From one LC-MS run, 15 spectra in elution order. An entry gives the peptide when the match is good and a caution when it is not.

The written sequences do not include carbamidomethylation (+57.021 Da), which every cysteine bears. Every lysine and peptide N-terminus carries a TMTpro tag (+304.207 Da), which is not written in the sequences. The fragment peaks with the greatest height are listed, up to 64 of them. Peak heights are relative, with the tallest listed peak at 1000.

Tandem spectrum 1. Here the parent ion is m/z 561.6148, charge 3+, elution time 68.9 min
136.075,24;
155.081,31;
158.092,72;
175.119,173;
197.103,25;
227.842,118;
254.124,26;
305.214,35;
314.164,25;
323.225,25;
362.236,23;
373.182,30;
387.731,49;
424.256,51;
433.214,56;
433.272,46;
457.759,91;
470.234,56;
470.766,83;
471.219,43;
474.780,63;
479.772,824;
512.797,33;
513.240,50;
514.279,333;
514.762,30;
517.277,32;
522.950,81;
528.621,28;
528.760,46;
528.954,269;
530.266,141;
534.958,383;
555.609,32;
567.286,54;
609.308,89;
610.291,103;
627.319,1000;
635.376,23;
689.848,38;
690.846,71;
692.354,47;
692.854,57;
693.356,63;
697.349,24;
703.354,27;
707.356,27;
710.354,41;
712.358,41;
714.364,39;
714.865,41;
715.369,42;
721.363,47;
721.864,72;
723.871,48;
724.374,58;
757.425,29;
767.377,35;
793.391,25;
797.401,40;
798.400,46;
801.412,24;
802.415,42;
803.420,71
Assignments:
155.081: int(PG)
158.092: y1-17
175.119: y1
305.214: intact tag
314.164: y7^2
362.236: b1
387.731: b6^2
433.214: y5
433.272: b2
479.772: b8-98^2
513.240: y6-17
528.760: b8^2
528.954: parent-98^3
530.266: y6
555.609: parent-18^3
609.308: y7-18
610.291: y7-17
627.319: y7
710.354: y8-98
757.425: b6-17
Suggested sequence: GAAGGRTT(+79.97)PPGGGSR
Match confidence: strong, 90%
Close rivals: GAAGGRT(+79.97)TPPGGGSR, very weak, 10%
PTMs: phosphorylation on T8 | Cleavages seen: 7 of 14 | From protein: Zinc finger protein 837 (ZNF837, Q96EG3) | Order not shown by the fragments: A3-R6, T7-T8, G11-S14

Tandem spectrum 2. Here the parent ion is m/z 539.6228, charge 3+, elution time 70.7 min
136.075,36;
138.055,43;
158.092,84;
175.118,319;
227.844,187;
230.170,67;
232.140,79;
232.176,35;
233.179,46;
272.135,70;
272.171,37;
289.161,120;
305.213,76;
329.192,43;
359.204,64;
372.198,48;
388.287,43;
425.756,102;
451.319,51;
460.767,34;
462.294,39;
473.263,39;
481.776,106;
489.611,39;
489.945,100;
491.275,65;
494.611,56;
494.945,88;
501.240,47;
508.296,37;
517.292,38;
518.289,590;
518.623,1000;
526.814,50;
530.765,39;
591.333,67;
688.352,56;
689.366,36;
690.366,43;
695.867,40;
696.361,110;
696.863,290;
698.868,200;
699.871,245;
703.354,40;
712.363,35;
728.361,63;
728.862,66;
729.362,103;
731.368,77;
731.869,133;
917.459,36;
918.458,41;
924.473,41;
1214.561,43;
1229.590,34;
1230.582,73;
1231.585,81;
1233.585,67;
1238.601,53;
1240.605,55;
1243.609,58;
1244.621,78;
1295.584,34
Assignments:
158.092: y1-17
175.118: y1
272.135: y2-17
289.161: y2
305.213: intact tag
372.198: y3-64
462.294: b3^2
473.263: b2-18
491.275: b2
501.240: y4-64
518.289: parent-64^3
518.623: parent-64^3 M+1
526.814: b4^2
591.333: b5^2
Suggested sequence: ADKEEM(+15.99)NR
Match confidence: strong, 90%
Close rivals: none
PTMs: oxidation on M6 | Cleavages seen: 6 of 7 | From protein: V-type proton ATPase subunit C 1 (ATP6V1C1, P21283) | Order not shown by the fragments: A1-D2

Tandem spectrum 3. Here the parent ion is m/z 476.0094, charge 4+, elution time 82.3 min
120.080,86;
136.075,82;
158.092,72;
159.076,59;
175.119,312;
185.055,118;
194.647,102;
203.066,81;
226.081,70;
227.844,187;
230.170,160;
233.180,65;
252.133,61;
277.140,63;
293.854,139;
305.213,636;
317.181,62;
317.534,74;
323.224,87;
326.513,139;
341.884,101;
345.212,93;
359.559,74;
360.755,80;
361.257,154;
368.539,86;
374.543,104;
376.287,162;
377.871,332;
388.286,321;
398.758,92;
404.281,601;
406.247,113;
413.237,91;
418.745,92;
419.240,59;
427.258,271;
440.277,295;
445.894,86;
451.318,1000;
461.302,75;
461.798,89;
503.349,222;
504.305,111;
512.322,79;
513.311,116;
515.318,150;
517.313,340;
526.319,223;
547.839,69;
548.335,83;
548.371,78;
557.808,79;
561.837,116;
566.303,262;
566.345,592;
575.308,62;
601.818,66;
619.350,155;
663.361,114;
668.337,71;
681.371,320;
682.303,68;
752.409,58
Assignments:
305.213: intact tag
326.513: b5^3
376.287: a1
398.758: b4^2
404.281: b1
440.277: b5-98^2
445.894: b9^3
451.318: y1
503.349: b2
526.319: b7-98^2
548.335: y2-18
561.837: b8-98^2
566.303: b7-18^2
566.345: y2
575.308: b7^2
601.818: b8-18^2
619.350: b9-98^2
663.361: y3-18
668.337: b9^2
681.371: y3
752.409: y4
Suggested sequence: VVHRT(+79.97)ATADDK
Match confidence: strong, 95%
Close rivals: none
PTMs: phosphorylation on T5 | Cleavages seen: 8 of 10 | Order not shown by the fragments: H3-R4, A6-T7

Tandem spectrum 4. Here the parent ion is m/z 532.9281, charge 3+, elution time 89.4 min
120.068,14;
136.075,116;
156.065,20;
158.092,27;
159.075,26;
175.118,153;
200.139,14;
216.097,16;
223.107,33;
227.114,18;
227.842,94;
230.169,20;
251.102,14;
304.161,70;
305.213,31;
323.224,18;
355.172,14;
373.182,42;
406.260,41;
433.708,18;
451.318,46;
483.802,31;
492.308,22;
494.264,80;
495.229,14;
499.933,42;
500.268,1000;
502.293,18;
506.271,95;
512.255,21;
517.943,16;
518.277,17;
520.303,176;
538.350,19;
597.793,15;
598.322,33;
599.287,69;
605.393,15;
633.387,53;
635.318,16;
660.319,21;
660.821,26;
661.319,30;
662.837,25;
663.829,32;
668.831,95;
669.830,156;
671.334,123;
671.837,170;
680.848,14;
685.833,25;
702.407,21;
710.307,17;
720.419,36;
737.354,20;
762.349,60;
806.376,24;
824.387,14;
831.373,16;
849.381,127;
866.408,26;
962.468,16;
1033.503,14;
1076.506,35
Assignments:
136.075: Y immonium
158.092: y1-17
175.118: y1
223.107: int(SY-28)
251.102: int(SY)
304.161: y2
305.213: intact tag
373.182: y3-98
406.260: b1
433.708: y7-98^2
492.308: a2
500.268: parent-98^3
502.293: b2-18
520.303: b2
598.322: b8-98^2
605.393: a3
633.387: b3
662.837: b9-98^2
702.407: b4-18
720.419: b4
866.408: y7-98
Suggested sequence: TNLSYSRS(+79.97)ER
Match confidence: strong, 90%
Close rivals: TNLSYS(+79.97)RSER, very weak, 10%
PTMs: phosphorylation on S8 | Cleavages seen: 6 of 9 | From protein: Histone-lysine N-methyltransferase SETD2 (SETD2, Q9BYW2) | Order not shown by the fragments: Y5-S8

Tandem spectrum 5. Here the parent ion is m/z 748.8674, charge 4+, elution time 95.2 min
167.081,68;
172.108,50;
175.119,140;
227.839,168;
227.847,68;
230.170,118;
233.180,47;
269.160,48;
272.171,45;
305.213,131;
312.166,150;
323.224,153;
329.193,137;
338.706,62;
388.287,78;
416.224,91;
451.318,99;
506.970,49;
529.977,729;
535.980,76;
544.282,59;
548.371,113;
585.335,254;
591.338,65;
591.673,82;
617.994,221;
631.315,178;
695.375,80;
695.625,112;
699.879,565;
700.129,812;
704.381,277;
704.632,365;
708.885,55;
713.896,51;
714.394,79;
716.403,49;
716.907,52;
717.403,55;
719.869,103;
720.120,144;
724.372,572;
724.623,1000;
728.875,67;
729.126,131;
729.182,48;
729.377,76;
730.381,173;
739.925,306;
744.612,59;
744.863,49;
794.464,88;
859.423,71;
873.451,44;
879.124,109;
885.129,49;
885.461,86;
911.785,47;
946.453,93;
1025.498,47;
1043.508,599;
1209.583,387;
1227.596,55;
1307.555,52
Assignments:
175.119: y1
305.213: intact tag
312.166: y3-17
329.193: y3
338.706: b3^2
416.224: y4
506.970: b8^3
544.282: y5
631.315: y6
724.372: parent-98^4
724.623: parent-98^4 M+1
730.381: y7
744.612: parent-17^4
744.863: parent-17^4 M+1
794.464: b9-98^2
859.423: y8
946.453: y9
1025.498: y10-18
1043.508: y10
1209.583: y12-98
1307.555: y12
Suggested sequence: QSRPANKQS(+79.97)PS(+79.97)PSEVSQSPGR
Match confidence: strong, 95%
Close rivals: none
PTMs: phosphorylation on S9 and phosphorylation on S11 | Cleavages seen: 12 of 20 | From protein: Peregrin (BRPF1, P55201) | Order not shown by the fragments: Q1-R3, P4-Q8, P10-S11, P19-G20

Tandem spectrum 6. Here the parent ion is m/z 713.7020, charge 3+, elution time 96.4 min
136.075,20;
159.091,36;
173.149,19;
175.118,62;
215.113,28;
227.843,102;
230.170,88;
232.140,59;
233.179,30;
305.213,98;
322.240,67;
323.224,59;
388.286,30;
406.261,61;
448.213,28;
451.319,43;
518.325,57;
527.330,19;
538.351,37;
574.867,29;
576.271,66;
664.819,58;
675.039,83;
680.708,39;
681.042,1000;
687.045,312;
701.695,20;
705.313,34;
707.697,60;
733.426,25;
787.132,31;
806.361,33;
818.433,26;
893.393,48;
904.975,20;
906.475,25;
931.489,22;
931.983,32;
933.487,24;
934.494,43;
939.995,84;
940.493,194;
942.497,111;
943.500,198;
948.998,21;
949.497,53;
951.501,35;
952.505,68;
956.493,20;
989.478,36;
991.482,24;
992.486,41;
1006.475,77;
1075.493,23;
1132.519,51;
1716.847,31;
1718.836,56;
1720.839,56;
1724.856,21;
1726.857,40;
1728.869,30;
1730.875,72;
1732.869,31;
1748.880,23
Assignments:
215.113: y2-17
232.140: y2
305.213: intact tag
406.261: b1
448.213: y4
518.325: b5-98^2
574.867: b6-98^2
576.271: y5
681.042: parent-98^3
705.313: y6
707.697: parent-18^3
733.426: b9-98^2
806.361: y7
818.433: y13-98^2
893.393: y8
1006.475: y9
1075.493: y10-98
1132.519: y11-98
Suggested sequence: TAKGS(+79.97)LSTEQSERG
Match confidence: very strong, 99%
Close rivals: none
PTMs: phosphorylation on S5 | Cleavages seen: 8 of 13 | From protein: Transcription factor 20 (TCF20, Q9UGU0) | Order not shown by the fragments: A2-S5, S11-E12, R13-G14

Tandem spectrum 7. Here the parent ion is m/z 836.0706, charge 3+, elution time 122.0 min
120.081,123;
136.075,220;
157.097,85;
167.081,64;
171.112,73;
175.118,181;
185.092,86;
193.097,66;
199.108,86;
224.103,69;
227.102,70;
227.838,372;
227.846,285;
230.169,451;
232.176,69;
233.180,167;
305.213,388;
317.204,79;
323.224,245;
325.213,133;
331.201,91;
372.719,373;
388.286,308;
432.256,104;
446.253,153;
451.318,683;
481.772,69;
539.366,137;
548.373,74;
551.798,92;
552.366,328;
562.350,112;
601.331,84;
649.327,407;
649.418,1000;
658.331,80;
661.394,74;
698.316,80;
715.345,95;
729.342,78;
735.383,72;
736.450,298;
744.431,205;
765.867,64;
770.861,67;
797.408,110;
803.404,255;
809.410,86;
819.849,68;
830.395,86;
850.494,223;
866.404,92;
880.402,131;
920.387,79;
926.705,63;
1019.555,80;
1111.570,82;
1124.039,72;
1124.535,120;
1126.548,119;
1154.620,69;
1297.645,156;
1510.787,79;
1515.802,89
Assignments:
120.081: F immonium
136.075: Y immonium
157.097: int(SP-28)
167.081: int(SP-18)
171.112: int(PT-28)
185.092: int(SP)
199.108: int(PT)
305.213: intact tag
325.213: y3^2
331.201: b3^2
372.719: b4-98^2
446.253: b5-98^2
451.318: y1
481.772: b6-98^2
552.366: y2
649.327: b9-98^2
649.418: y3
661.394: b3
698.316: b9^2
729.342: b10-98^2
736.450: y4
744.431: b4-98
803.404: parent-98^3
819.849: b11-18^2
830.395: parent-17^3
850.494: y5
880.402: b13-98^2
920.387: b13-18^2
1019.555: b7-98
1111.570: y7
1297.645: b9-98
Suggested sequence: RAET(+79.97)FAGYDCTNSPTK
Match confidence: very strong, 99%
Close rivals: none
PTMs: phosphorylation on T4 | Cleavages seen: 7 of 15 | From protein: Rho guanine nucleotide exchange factor 18 (ARHGEF18, Q6ZSZ5) | Order not shown by the fragments: R1-E3, T4-D9, C10-T11

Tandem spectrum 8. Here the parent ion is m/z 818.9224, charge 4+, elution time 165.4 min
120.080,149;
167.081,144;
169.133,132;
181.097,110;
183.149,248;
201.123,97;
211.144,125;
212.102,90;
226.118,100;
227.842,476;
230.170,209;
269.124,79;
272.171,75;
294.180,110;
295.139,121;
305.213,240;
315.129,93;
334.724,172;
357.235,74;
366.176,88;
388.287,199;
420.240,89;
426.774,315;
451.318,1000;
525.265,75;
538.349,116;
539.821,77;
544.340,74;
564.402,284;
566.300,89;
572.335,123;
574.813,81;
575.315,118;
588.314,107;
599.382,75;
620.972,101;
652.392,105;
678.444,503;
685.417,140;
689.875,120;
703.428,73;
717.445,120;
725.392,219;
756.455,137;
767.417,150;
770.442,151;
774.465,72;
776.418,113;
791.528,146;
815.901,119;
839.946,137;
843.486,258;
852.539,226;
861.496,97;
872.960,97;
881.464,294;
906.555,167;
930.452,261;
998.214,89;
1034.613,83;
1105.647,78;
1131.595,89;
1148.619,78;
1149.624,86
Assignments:
305.213: intact tag
315.129: int(AQD)
426.774: b2^2
451.318: y1
525.265: int(PLAQD)
539.821: b4^2
564.402: y2
678.444: y3
689.875: b8-98^2
725.392: b9-98^2
791.528: y4
815.901: b10-18^2
839.946: b11-98^2
852.539: b2
906.555: y5
930.452: b12-98^2
1034.613: y6
1105.647: y7
Suggested sequence: KDPESSGS(+79.97)ATQT(+79.97)PLAQDINIK
Match confidence: very weak, 30%
Close rivals: KDPESS(+79.97)GSATQT(+79.97)PLAQDINIK, very weak, 20%; KDPES(+79.97)SGSATQT(+79.97)PLAQDINIK, very weak, 20%; KDPESSGS(+79.97)AT(+79.97)QTPLAQDINIK, very weak, 10%; none of these, very weak, 20%
From protein: Mastermind-like protein 1 (MAML1, Q92585)

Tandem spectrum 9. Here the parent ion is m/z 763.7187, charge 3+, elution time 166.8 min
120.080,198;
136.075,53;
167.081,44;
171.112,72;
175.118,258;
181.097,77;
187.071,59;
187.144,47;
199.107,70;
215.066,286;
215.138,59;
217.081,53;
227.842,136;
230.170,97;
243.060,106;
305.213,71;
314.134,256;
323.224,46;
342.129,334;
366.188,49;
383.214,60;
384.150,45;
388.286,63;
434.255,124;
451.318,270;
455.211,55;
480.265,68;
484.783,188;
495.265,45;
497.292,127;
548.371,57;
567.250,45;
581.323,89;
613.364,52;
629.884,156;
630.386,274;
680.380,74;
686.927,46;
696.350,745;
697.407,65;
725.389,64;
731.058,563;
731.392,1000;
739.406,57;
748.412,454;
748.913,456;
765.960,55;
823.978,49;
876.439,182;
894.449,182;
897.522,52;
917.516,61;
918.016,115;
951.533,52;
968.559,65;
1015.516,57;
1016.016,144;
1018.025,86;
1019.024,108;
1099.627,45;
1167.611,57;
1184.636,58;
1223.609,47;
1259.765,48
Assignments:
120.080: F immonium
175.118: y1
305.213: intact tag
314.134: int(DPT)
434.255: b1
484.783: y9-98^2
497.292: y4-98
581.323: b2
696.350: b3
697.407: y6-98
731.058: parent-98^3
731.392: parent-98^3 M+1
748.412: y14-98^2
748.913: y14-98^2 M+1
876.439: b5-18
894.449: b5
897.522: y8-98
968.559: y9-98
1184.636: y11-98
1223.609: b8
Suggested sequence: EFDPTITDASLSLPS(+79.97)RR
Match confidence: strong, 90%
Close rivals: EFDPTITDASLS(+79.97)LPSRR, very weak, 5%
PTMs: phosphorylation on S15 | Cleavages seen: 6 of 16 | From protein: Caldesmon (CALD1, Q05682) | Order not shown by the fragments: P4-T5, I6-D8, A9-R16

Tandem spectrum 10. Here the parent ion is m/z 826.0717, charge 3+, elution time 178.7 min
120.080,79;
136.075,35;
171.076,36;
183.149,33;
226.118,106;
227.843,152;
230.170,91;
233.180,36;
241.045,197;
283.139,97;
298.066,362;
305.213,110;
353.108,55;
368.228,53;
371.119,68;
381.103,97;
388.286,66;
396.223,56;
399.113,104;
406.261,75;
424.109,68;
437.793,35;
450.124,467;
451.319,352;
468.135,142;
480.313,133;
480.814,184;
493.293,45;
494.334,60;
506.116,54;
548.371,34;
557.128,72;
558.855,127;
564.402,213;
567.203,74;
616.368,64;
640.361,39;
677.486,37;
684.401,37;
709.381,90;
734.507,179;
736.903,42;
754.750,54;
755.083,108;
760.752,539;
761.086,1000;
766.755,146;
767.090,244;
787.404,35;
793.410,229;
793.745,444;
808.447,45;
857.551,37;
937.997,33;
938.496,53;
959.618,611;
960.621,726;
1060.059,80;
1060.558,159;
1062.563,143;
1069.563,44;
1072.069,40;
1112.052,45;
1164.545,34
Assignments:
120.080: F immonium
305.213: intact tag
406.261: b1
437.793: y5^2
451.319: y1
493.293: b2
494.334: y6^2
558.855: y7^2
616.368: y8^2
640.361: b3
709.381: b4-98
736.903: y11-98^2
793.410: parent-98^3
793.745: parent-98^3 M+1
808.447: b5-98
857.551: y5-17
Suggested sequence: TSFS(+79.97)VGS(+79.97)DDELGPIRK
Match confidence: strong, 90%
Close rivals: none
PTMs: phosphorylation on S4 and phosphorylation on S7 | Cleavages seen: 8 of 15 | From protein: Rho GTPase-activating protein 35 (ARHGAP35, Q9NRY4) | Order not shown by the fragments: S4-D8, G12-R15

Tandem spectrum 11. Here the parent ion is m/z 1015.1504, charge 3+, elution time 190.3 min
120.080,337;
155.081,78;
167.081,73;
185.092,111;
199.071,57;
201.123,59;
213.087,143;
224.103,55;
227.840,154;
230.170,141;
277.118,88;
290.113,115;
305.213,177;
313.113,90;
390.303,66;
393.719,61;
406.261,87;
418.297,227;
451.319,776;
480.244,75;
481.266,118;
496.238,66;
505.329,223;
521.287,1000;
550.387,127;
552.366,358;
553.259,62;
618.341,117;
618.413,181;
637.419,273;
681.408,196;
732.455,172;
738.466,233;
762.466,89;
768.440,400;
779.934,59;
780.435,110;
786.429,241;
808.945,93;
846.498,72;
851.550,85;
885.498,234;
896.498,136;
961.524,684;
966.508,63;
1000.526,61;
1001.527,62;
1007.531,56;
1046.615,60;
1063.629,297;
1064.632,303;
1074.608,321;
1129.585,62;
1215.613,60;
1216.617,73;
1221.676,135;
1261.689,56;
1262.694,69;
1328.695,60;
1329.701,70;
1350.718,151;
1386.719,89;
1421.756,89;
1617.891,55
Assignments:
120.080: F immonium
201.123: int(SL)
277.118: int(FE)
305.213: intact tag
390.303: a1
418.297: b1
451.319: y1
505.329: b2
552.366: y2
618.413: b3
681.408: y3
732.455: b4
768.440: y4
846.498: b5
896.498: y5
961.524: b6
1007.531: y6-17
1046.615: a7
1074.608: b7
1221.676: b8
1350.718: b9
1421.756: b10
Suggested sequence: LSLNNDIFEANS(+79.97)DSDQQSETK
Match confidence: weak, 50%
Close rivals: LSLNNDIFEANSDS(+79.97)DQQSETK, weak, 50%
From protein: M-phase phosphoprotein 8 (MPHOSPH8, Q99549)

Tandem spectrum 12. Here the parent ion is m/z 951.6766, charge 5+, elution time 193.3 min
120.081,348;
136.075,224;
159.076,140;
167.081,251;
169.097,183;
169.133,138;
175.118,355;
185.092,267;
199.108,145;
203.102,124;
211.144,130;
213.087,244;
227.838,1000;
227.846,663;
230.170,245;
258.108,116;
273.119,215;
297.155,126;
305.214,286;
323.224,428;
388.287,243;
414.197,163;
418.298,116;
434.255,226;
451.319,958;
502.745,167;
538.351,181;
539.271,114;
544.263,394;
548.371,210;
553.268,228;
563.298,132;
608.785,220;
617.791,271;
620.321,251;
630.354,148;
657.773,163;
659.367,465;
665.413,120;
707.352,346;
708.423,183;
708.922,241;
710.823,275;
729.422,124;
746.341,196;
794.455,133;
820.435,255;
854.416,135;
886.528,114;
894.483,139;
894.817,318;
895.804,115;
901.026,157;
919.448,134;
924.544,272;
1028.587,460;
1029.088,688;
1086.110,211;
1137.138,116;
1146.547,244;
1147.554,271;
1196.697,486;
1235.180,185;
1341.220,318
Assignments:
175.118: y1
258.108: int(ADA)
273.119: int(SGQ)
305.214: intact tag
414.197: int(PTTN)
434.255: b1
563.298: b2
620.321: b3
630.354: y5
707.352: b4
729.422: y6
820.435: b5
894.483: y23^3
894.817: y23^3 M+1
901.026: y14^2
1028.587: y17^2
1029.088: y17^2 M+1
1196.697: y11
1235.180: y21^2
1341.220: y23^2
Suggested sequence: EEGSLS(+79.97)DTEADAVSGQLPDPTTNPSAGKDGPSLLVVEQVR
Match confidence: strong, 85%
Close rivals: none of these, very weak, 15%
PTMs: phosphorylation on S6 | Cleavages seen: 13 of 39 | From protein: Leucine-rich repeat-containing protein 47 (LRRC47, Q8N1G4) | Order not shown by the fragments: S6-L17, P18-D19, P20-N23, P24-A26, G27-D29, G30-L34, V36-V39

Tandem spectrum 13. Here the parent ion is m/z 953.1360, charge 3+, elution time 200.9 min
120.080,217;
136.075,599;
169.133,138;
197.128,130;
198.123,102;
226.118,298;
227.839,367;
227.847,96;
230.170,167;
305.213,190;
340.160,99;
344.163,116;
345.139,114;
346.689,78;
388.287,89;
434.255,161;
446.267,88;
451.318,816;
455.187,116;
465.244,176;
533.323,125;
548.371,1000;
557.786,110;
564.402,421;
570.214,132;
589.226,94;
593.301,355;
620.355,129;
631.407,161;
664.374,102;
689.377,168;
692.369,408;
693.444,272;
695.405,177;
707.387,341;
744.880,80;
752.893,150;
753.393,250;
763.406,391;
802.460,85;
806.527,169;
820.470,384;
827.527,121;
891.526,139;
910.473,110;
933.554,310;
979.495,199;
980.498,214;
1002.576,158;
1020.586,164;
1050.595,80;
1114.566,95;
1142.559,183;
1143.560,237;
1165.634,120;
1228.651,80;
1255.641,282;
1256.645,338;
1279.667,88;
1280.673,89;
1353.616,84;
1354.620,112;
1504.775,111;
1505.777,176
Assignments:
120.080: F immonium
136.075: Y immonium
198.123: int(PQ-28)
226.118: int(PQ)
305.213: intact tag
340.160: int(PQN)
451.318: y1
455.187: int(PQND)
465.244: b1
564.402: y2
570.214: int(PQNDD)
593.301: b2
664.374: a3
692.369: b3
693.444: y3
752.893: y10^2
753.393: y10^2 M+1
763.406: b4
806.527: y4
910.473: b5
979.495: b6-98
980.498: b6-98 M+1
1050.595: y6
1142.559: b7-98
1143.560: b7-98 M+1
1165.634: y7
1255.641: b8-98
1256.645: b8-98 M+1
1279.667: y8
1280.673: y8 M+1
1353.616: b8
1354.620: b8 M+1
1504.775: y10
1505.777: y10 M+1
Suggested sequence: CQVAFS(+79.97)YLPQNDDELELK
Match confidence: very strong, 99%
Close rivals: none
PTMs: phosphorylation on S6 | Cleavages seen: 13 of 17 | From protein: SH3 domain-containing kinase-binding protein 1 (SH3KBP1, Q96B97) | Order not shown by the fragments: S6-L8, P9-Q10, D13-E14
Probable second peptide in the scan: EVSSLLSYTQDLTGDGDGEDGDGSDTPVM(+15.99)PK (4+), giving b2 533.323, y2 548.371, b3 620.355, y3 695.405, b4 707.387, b5 820.470, y5 891.526, b6 933.554, b7 1020.586

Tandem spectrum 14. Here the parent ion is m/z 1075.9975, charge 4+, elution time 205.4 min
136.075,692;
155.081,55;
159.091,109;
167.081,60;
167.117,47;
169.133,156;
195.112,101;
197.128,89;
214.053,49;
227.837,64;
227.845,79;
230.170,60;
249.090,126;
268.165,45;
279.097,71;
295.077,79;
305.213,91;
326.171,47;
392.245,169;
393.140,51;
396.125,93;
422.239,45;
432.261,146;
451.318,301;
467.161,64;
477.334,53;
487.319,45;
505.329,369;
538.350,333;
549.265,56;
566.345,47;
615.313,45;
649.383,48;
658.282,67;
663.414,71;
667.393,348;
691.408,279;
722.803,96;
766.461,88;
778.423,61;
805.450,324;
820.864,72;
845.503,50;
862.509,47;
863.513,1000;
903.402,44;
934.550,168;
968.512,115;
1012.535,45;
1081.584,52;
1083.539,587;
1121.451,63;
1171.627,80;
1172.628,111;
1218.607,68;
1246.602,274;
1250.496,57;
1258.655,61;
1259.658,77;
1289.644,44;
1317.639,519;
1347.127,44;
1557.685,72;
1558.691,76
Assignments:
136.075: Y immonium
159.091: W immonium
167.117: int(PP-28)
169.133: int(PV-28)
195.112: int(PP)
197.128: int(PV)
249.090: int(TM(+15.99))
268.165: int(APV)
279.097: int(YD)
295.077: int(M(+15.99)M(+15.99))
305.213: intact tag
326.171: int(PVE)
392.245: b1
393.140: int(NYD)
396.125: int(TM(+15.99)M(+15.99))
432.261: y5^2
451.318: y1
467.161: int(TM(+15.99)M(+15.99)A)
477.334: a2
487.319: b2-18
505.329: b2
538.350: y2
549.265: int(PPPEQ)
615.313: int(PPPPPE)
649.383: y3-18
663.414: a3
667.393: y3
691.408: b3
766.461: y4
805.450: b4
845.503: y5-18
863.513: y5
934.550: y6
968.512: b5
1081.584: y7
1083.539: b6
1218.607: a7
1246.602: b7
1289.644: a8
1317.639: b8
Suggested sequence: SLWNYDYAPPPPPEQCLS(+79.97)DDEITM(+15.99)M(+15.99)APVESK
Match confidence: moderate, 70%
Close rivals: SLWNYDYAPPPPPEQCLSDDEIT(+79.97)M(+15.99)M(+15.99)APVESK, very weak, 30%
From protein: Transcription initiation factor TFIID subunit 1 (TAF1, P21675)

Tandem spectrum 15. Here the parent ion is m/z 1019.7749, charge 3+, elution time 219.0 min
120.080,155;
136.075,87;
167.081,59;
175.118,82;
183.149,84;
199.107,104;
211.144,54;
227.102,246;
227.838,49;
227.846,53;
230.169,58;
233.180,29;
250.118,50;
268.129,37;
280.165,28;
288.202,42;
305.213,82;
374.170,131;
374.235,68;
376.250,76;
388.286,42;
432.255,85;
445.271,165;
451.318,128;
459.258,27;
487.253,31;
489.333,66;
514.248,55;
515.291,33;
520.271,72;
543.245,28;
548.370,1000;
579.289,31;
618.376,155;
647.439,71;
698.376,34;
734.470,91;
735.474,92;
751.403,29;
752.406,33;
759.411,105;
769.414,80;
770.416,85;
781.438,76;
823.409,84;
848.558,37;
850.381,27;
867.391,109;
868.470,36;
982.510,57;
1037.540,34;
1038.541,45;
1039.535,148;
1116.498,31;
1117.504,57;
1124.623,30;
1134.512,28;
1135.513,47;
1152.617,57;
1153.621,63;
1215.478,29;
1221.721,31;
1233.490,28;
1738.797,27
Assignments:
120.080: F immonium
136.075: Y immonium
175.118: y1
288.202: y2
305.213: intact tag
376.250: b1
432.255: y4
489.333: b2
515.291: y5-64
579.289: y5
618.376: b3
759.411: y7-64
781.438: b4
823.409: y7
868.470: b5
982.510: b6
1039.535: b7
1124.623: a8
1152.617: b8
1153.621: b8 M+1
Suggested sequence: ALEYSNGIFDCQS(+79.97)PTS(+79.97)PFM(+15.99)GSLR
Match confidence: moderate, 70%
Close rivals: ALEYSNGIFDCQSPT(+79.97)S(+79.97)PFM(+15.99)GSLR, very weak, 15%; ALEYSNGIFDCQS(+79.97)PT(+79.97)SPFM(+15.99)GSLR, very weak, 10%
From protein: Liprin-beta-1 (PPFIBP1, Q86W92)

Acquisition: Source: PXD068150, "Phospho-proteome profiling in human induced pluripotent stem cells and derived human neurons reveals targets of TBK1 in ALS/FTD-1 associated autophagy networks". Sample organism: Homo sapiens. Conditions of this sample: method: TMTpro 18-plex, Orbitrap HCD MS2. The digest was prepared with trypsin. Acquired with HCD fragmentation.